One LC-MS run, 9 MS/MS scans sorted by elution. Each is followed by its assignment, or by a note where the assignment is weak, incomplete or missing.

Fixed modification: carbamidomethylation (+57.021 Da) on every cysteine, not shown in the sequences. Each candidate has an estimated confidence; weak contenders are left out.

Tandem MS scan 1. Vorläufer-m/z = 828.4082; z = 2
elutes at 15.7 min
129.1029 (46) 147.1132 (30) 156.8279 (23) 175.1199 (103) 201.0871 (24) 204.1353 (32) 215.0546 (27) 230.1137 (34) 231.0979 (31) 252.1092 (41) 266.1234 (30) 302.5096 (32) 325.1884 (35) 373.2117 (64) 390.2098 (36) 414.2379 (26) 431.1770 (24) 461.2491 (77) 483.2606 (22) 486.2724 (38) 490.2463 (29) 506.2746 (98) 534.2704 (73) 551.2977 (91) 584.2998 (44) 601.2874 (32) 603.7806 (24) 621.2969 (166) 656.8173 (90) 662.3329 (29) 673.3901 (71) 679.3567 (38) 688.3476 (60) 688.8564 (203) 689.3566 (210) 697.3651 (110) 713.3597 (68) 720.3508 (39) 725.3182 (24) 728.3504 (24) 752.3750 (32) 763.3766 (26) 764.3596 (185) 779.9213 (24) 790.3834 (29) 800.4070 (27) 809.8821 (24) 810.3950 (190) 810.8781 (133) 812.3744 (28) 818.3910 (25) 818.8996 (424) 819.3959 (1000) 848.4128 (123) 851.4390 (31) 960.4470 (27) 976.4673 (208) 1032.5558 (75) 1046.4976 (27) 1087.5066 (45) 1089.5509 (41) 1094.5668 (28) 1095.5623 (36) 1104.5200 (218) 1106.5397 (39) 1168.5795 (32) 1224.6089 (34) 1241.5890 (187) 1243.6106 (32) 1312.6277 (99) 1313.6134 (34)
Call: QTLAHQQQQMASQR via the M+1 peak - confident
Peaks accounted for: y(1) (175.1199); b(2) (230.1137); b(3)-H2O (325.1884); y(3) (390.2098); b(4) (414.2379); y(4) (461.2491); b(5)-NH3 (534.2704); b(5) (551.2977); y(10)++ (621.2969); y(11)++ (656.8173); b(6)-NH3 (662.3329); b(6) (679.3567); y(12)++ (713.3597); y(6) (720.3508); b(7)-NH3 (790.3834); parent-NH3++ (819.3959); y(7) (848.4128); y(8) (976.4673); y(9)-NH3 (1087.5066); y(9) (1104.5200); y(10) (1241.5890); y(11) (1312.6277)

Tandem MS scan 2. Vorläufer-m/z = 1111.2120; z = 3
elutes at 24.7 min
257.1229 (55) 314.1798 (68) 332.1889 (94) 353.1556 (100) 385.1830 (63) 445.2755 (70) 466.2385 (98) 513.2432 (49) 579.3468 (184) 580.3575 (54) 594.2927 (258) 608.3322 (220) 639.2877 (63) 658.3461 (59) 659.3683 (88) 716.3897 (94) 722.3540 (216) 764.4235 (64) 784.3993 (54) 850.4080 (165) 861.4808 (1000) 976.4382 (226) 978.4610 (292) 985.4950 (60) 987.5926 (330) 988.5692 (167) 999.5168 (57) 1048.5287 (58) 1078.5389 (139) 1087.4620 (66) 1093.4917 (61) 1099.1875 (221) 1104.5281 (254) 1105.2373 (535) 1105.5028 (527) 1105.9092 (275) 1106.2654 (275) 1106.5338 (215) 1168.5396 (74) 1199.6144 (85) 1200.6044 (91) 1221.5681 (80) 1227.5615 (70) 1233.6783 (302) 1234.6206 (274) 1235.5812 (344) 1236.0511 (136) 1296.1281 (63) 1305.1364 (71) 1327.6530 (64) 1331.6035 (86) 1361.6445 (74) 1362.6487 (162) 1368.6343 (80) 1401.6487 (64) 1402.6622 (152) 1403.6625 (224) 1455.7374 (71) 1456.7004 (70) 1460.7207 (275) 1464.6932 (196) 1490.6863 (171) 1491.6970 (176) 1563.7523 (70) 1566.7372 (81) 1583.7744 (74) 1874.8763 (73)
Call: HSQLQQQQQQQQQQQQQNSHPGVYLQGK via the M+2 peak - confident
Peaks accounted for: y(3)-H2O (314.1798); y(3) (332.1889); b(3) (353.1556); int(QQQ) (385.1830); y(4) (445.2755); b(4) (466.2385); int(QQQQ) (513.2432); b(5) (594.2927); y(5) (608.3322); b(6) (722.3540); y(7) (764.4235); b(7) (850.4080); y(8) (861.4808); b(8) (978.4610); y(18)++ (1048.5287); a(9) (1078.5389); parent-H2O+++ (1104.5281); b(9) (1106.5338); y(11) (1199.6144); y(22)-NH3++ (1296.1281); y(12) (1327.6530); b(23)++ (1361.6445); b(11) (1362.6487); y(13) (1455.7374); b(12) (1490.6863); b(12) 13C (1491.6970); b(26)++ (1563.7523); y(14)-NH3 (1566.7372); y(14) (1583.7744); b(15) (1874.8763)

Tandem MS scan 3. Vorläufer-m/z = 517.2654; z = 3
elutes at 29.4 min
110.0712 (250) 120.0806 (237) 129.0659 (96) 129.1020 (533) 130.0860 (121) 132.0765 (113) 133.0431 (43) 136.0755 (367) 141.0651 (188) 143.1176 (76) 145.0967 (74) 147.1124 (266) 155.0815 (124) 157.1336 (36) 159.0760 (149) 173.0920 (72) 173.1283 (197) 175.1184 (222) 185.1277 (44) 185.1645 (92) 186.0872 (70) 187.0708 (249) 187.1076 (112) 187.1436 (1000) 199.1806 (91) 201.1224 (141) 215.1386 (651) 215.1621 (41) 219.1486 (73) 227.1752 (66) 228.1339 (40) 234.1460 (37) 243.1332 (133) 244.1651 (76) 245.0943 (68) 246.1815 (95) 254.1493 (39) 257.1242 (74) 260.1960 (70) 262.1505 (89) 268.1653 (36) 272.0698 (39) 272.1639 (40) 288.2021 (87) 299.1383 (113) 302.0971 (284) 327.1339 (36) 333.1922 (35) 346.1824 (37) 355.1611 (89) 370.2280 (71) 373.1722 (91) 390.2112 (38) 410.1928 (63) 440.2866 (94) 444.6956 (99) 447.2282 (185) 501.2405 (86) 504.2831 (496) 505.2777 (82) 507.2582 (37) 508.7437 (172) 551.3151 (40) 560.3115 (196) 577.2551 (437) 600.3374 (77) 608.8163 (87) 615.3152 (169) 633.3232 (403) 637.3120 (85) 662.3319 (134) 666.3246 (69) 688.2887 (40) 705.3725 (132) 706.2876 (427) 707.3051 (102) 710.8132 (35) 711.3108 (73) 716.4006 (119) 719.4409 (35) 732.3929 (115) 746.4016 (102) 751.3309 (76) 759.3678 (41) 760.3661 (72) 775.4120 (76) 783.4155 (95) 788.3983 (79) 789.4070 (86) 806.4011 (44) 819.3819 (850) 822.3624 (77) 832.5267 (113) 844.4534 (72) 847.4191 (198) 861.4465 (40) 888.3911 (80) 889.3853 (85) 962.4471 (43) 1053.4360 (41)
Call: Q[Deamidated]GFPM[Oxidation]KQGVLTNGR - tentative
Peaks accounted for: imm(F) (120.0806); a(2) (159.0760); y(1) (175.1184); b(2) (187.0708); y(3) (346.1824); y(4) (447.2282); y(5) (560.3115); y(11)++ (608.8163); y(7) (716.4006); y(8) (844.4534)

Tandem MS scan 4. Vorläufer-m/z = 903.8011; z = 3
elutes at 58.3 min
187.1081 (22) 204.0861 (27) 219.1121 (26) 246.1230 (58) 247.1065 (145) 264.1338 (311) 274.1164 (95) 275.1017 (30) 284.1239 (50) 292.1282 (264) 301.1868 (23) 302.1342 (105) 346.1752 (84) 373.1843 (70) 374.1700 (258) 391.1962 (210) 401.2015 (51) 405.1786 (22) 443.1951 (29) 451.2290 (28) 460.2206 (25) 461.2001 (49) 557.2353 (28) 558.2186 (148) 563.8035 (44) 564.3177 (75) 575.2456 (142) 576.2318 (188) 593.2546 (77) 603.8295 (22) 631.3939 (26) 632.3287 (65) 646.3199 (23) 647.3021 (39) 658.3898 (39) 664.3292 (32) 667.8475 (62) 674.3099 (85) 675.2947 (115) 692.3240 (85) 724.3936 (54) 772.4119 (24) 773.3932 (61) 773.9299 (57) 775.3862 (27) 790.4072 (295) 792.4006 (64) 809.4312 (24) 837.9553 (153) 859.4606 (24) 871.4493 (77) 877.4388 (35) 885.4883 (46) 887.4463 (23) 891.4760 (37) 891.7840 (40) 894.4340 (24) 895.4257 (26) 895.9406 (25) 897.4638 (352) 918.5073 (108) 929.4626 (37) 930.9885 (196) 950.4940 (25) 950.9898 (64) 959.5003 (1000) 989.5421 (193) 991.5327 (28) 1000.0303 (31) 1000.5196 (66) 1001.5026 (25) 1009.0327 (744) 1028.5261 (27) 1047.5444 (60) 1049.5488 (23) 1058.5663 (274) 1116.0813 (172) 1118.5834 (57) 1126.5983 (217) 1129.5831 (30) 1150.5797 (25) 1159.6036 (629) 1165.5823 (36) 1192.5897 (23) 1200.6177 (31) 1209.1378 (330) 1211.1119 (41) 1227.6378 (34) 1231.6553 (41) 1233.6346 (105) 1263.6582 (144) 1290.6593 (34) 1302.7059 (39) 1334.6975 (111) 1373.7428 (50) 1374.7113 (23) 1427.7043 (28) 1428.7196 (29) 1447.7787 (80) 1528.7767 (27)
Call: QYVSDVVGGEGAVLAHHAKPEIFER via the M+1 peak - confident
Peaks accounted for: int(VS) (187.1081); a(2) (264.1338); b(2)-H2O (274.1164); b(2)-NH3 (275.1017); int(VSD-H2O) (284.1239); b(2) (292.1282); int(VSD) (302.1342); b(3)-H2O (373.1843); b(3)-NH3 (374.1700); b(3) (391.1962); int(VSDV) (401.2015); y(3) (451.2290); b(4)-H2O (460.2206); b(4)-NH3 (461.2001); y(9)++ (563.8035); y(4) (564.3177); b(5)-H2O (575.2456); b(5)-NH3 (576.2318); b(5) (593.2546); y(10)++ (632.3287); a(6) (664.3292); y(11)++ (667.8475); b(6)-H2O (674.3099); b(6)-NH3 (675.2947); b(6) (692.3240); y(12)++ (724.3936); y(13)++ (773.9299); y(6) (790.4072); y(15)++ (837.9553); b(18)++ (895.9406); parent-H2O+++ (897.4638); y(7) (918.5073); y(17)++ (930.9885); y(18)-H2O++ (950.4940); b(19)-H2O++ (950.9898); y(18)++ (959.5003); y(8) (989.5421); y(19)-H2O++ (1000.0303); y(19)-NH3++ (1000.5196); y(19)++ (1009.0327); y(20)-H2O++ (1049.5488); y(20)++ (1058.5663); y(21)++ (1116.0813); y(9) (1126.5983); b(22)++ (1129.5831); y(22)-H2O++ (1150.5797); y(22)++ (1159.6036); y(23)-NH3++ (1200.6177); y(23)++ (1209.1378); y(10) (1263.6582); y(24)++ (1290.6593); y(11) (1334.6975); b(15)-H2O (1427.7043); b(15)-H2O 13C (1428.7196); y(12) (1447.7787)

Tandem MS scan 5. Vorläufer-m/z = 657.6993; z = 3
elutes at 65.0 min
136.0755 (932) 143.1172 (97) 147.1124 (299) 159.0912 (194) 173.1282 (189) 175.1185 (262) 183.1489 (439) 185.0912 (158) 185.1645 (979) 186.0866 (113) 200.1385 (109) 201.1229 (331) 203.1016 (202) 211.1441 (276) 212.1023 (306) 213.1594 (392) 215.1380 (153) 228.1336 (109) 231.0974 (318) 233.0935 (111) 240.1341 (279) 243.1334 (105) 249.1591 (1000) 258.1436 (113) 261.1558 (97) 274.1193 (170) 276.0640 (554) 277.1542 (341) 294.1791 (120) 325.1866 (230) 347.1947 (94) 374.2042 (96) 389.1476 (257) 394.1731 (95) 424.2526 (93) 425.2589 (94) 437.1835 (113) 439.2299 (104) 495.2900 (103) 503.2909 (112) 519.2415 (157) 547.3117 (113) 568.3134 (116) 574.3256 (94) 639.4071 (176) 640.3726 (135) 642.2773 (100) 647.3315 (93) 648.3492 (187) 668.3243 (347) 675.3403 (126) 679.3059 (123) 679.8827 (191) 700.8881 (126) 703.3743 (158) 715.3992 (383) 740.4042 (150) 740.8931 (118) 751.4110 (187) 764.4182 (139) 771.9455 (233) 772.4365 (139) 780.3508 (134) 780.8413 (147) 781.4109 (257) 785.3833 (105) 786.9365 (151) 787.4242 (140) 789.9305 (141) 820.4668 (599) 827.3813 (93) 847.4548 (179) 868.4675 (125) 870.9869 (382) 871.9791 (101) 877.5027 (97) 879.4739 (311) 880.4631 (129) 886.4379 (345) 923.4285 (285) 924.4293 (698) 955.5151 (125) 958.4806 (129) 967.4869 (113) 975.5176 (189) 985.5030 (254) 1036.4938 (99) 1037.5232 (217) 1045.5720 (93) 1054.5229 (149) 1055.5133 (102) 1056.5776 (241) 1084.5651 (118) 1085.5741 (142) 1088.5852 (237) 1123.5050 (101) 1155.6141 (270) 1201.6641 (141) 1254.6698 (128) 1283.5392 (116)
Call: IVGQATAQLIQSIKGDAEK via the M+1 peak - fairly confident
Peaks accounted for: y(1) (147.1124); a(2) (185.1645); b(2) (213.1594); y(2)-H2O (258.1436); y(3) (347.1947); y(5) (519.2415); y(6) (647.3315); y(13)++ (700.8881); y(14)++ (751.4110); y(15)++ (786.9365); y(8) (847.4548); y(17)++ (879.4739); y(9)-NH3 (958.4806); y(9) (975.5176); y(10) (1088.5852); y(11) (1201.6641)

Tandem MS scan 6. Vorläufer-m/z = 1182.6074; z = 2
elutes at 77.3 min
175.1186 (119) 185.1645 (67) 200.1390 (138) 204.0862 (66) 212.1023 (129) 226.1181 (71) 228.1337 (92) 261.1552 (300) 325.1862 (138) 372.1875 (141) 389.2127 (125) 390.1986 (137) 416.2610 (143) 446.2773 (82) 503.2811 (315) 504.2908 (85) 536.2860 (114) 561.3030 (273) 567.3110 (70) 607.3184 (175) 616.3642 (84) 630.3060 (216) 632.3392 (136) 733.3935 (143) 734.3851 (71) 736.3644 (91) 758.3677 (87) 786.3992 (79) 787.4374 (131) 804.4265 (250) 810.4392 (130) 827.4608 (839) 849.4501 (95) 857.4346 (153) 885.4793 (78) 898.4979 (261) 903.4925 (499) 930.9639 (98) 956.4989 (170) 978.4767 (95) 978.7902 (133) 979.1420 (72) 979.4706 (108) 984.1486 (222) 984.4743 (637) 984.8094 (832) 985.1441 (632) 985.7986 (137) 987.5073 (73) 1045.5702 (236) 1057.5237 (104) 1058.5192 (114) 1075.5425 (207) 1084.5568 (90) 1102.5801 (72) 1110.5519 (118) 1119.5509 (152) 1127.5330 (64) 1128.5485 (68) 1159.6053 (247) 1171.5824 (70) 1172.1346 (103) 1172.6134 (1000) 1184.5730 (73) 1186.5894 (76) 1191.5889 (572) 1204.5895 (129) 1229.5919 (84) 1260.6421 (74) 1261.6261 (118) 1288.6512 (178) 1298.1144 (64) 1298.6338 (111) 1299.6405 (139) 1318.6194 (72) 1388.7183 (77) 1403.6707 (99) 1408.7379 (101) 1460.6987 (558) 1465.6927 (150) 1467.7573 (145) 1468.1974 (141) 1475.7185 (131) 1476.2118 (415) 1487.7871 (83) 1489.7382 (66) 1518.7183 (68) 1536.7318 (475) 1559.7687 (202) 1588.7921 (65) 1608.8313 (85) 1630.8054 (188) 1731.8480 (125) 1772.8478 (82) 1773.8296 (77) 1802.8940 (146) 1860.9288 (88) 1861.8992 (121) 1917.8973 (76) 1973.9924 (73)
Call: KFGLDATAVGDEGGFAPNILENK via the M+1 peak - confident
Peaks accounted for: int(NI-CO) (200.1390); int(PN) (212.1023); int(NI) (228.1337); y(2) (261.1552); int(PNI) (325.1862); y(3)-H2O (372.1875); y(3) (390.1986); b(4) (446.2773); y(4) (503.2811); b(5) (561.3030); int(PNILE) (567.3110); y(5) (616.3642); b(6) (632.3392); b(7) (733.3935); b(8) (804.4265); y(7)-NH3 (810.4392); y(7) (827.4608); y(17)-H2O++ (857.4346); b(9)-H2O (885.4793); y(8) (898.4979); b(9) (903.4925); b(19)++ (930.9639); b(20)++ (987.5073); y(9) (1045.5702); b(11)-H2O (1057.5237); b(11)-NH3 (1058.5192); b(11) (1075.5425); y(10) (1102.5801); y(11) (1159.6053); b(12)-H2O (1186.5894); b(12) (1204.5895); y(12) (1288.6512); b(14) (1318.6194); y(13) (1403.6707); y(14) (1460.6987); b(15) (1465.6927); b(16)-H2O (1518.7183); b(16) (1536.7318); y(15) (1559.7687); y(16) (1630.8054); y(17) (1731.8480); y(18) (1802.8940); b(19) (1860.9288); y(19) (1917.8973); b(20) (1973.9924)

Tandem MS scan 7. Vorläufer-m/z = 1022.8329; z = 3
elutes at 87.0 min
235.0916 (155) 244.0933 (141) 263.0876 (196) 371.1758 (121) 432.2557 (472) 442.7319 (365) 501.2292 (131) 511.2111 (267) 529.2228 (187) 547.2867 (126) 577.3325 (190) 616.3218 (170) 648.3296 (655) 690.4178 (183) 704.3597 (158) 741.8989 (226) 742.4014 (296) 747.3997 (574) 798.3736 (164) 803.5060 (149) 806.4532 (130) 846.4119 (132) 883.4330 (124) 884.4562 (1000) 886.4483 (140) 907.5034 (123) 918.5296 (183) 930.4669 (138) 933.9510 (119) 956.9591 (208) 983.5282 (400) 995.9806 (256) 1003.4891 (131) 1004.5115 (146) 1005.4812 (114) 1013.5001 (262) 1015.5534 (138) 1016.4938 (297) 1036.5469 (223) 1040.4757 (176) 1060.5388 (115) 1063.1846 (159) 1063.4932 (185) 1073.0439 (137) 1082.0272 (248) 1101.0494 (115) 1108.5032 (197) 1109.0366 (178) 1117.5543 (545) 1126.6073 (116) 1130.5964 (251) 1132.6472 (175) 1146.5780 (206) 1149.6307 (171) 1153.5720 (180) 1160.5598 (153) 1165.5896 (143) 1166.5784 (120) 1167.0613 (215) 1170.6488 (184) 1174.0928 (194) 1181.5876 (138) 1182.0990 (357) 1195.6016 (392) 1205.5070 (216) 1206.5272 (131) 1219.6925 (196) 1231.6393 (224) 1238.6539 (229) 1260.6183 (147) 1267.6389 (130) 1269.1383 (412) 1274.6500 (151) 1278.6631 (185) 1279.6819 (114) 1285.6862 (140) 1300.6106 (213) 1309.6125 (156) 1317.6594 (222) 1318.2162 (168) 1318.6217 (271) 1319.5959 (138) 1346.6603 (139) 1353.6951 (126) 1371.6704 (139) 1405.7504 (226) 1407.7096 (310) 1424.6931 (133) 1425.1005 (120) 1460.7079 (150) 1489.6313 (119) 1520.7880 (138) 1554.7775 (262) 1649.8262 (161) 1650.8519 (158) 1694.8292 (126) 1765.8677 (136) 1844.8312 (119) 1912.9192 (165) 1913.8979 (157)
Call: EGENVFGVAHIFASFNDTFVHVTDLSGR via the M+1 peak - confident
Peaks accounted for: int(EN) (244.0933); y(4) (432.2557); y(8)++ (442.7319); a(5) (501.2292); b(5)-H2O (511.2111); b(5) (529.2228); y(5) (547.2867); y(11)++ (616.3218); y(6) (648.3296); y(7) (747.3997); y(16)++ (883.4330); y(8) (884.4562); y(17)++ (956.9591); y(9) (983.5282); y(18)-H2O++ (1004.5115); y(18)++ (1013.5001); parent-H2O+++ (1016.4938); b(10) (1040.4757); y(19)-H2O++ (1073.0439); y(19)++ (1082.0272); y(20)-NH3++ (1109.0366); y(20)++ (1117.5543); y(10) (1130.5964); b(11) (1153.5720); y(22)++ (1195.6016); y(11) (1231.6393); y(23)-NH3++ (1260.6183); y(23)++ (1269.1383); b(12) (1300.6106); y(12) (1346.6603); b(13) (1371.6704); y(13) (1460.7079); y(15) (1694.8292); y(16) (1765.8677); y(17) (1912.9192)

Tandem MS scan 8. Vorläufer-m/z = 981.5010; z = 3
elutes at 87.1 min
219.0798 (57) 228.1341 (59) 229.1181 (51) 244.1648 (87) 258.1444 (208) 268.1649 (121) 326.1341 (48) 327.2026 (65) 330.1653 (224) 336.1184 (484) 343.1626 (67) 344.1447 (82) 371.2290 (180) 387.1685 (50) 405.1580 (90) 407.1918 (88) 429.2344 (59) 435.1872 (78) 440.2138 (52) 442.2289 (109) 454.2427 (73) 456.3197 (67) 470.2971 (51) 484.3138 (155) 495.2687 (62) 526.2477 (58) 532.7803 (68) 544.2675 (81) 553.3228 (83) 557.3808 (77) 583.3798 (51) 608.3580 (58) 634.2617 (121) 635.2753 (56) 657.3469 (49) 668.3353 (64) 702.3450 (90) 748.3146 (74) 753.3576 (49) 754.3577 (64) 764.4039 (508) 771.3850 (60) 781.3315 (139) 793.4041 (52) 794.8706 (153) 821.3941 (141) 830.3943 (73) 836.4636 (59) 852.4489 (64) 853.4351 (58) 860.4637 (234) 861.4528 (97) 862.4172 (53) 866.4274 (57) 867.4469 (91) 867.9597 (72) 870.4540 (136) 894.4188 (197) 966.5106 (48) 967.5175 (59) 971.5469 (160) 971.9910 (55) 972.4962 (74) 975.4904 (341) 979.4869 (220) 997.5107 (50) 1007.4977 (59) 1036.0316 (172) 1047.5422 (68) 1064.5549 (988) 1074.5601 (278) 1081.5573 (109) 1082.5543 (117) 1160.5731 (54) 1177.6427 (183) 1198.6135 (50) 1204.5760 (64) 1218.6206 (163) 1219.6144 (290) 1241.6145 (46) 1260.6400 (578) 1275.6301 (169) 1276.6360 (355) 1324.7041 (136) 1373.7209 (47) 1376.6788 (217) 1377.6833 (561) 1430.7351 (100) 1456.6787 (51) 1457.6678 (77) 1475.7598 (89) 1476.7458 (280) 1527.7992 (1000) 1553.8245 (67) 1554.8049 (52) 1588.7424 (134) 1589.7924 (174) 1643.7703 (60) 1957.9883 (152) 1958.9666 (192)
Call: SIEVDLNVLPFCTQFIPMEVINHPK via the M+2 peak - confident
Peaks accounted for: y(2) (244.1648); int(EVD-H2O) (326.1341); int(LNV) (327.2026); b(3) (330.1653); int(DLN) (343.1626); int(EVD) (344.1447); int(PFC) (405.1580); b(4) (429.2344); int(VDLN) (442.2289); y(4) (495.2687); b(5)-H2O (526.2477); y(9)++ (532.7803); b(5) (544.2675); y(5) (608.3580); int(PFCTQ) (634.2617); b(6) (657.3469); b(7)-NH3 (754.3577); b(7) (771.3850); int(PFCTQF) (781.3315); y(7) (836.4636); b(8)-H2O (852.4489); b(8)-NH3 (853.4351); b(8) (870.4540); b(9)-NH3 (966.5106); y(8) (967.5175); y(16)++ (979.4869); y(17)++ (1036.0316); y(9)-NH3 (1047.5422); y(9) (1064.5549); y(10) (1177.6427); y(11) (1324.7041); y(13) (1553.8245); y(16) (1957.9883)

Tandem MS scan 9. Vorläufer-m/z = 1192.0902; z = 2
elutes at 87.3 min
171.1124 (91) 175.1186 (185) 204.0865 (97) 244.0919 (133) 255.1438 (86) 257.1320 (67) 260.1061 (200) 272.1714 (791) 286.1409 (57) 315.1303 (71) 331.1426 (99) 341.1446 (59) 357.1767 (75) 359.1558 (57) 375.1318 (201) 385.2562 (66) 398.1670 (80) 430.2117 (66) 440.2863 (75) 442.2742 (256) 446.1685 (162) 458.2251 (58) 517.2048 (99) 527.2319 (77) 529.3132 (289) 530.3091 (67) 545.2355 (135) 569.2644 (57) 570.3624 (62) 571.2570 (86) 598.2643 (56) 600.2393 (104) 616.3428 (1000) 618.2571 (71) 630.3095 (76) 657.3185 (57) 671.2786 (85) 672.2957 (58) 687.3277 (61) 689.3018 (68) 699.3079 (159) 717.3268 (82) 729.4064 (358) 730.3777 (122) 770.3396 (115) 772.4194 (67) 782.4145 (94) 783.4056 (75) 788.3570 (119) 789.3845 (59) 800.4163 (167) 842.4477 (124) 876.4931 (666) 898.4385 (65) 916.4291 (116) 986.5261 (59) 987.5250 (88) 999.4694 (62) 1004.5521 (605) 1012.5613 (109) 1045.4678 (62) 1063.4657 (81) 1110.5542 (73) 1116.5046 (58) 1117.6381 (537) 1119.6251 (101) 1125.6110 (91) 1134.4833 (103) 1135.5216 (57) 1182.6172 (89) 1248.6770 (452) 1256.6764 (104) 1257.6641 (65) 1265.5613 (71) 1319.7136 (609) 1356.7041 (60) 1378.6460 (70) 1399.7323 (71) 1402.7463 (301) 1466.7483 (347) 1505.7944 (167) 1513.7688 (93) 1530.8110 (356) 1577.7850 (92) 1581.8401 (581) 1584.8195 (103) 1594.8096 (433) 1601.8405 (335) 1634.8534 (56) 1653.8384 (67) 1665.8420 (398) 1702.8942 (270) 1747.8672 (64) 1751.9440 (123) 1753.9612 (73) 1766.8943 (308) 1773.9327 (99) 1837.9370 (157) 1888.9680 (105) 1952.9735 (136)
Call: VAMQDATAQM[Oxidation]AMLQFISSGLPR via the M+1 peak - confident
Peaks accounted for: b(2) (171.1124); y(1) (175.1186); int(QD) (244.0919); y(2)-NH3 (255.1438); int(MQ) (260.1061); y(2) (272.1714); int(QDA) (315.1303); int(AMQ) (331.1426); int(DATA) (359.1558); int(MQD) (375.1318); y(3) (385.2562); b(4) (430.2117); y(4) (442.2742); int(AMQD) (446.1685); b(5)-H2O (527.2319); y(5) (529.3132); b(5) (545.2355); b(6)-H2O (598.2643); y(6) (616.3428); b(7)-H2O (699.3079); b(7) (717.3268); b(8) (788.3570); y(8) (876.4931); b(9) (916.4291); y(9)-NH3 (987.5250); y(9) (1004.5521); b(10) (1063.4657); y(10) (1117.6381); b(11) (1134.4833); y(11) (1248.6770); y(12) (1319.7136); y(13)-CH4SO (1402.7463); y(13) (1466.7483); y(14)-CH4SO (1530.8110); y(14)-NH3 (1577.7850); y(14) (1594.8096); y(15)-CH4SO (1601.8405); y(15) (1665.8420); y(16)-CH4SO (1702.8942); y(16) (1766.8943); y(17)-CH4SO (1773.9327); y(17) (1837.9370); y(18)-CH4SO (1888.9680); y(18) (1952.9735)

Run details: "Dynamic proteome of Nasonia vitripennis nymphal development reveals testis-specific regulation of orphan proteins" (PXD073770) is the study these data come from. The biological material was derived from Nasonia vitripennis. Digestion enzyme: trypsin. Instrument = Q Exactive HF.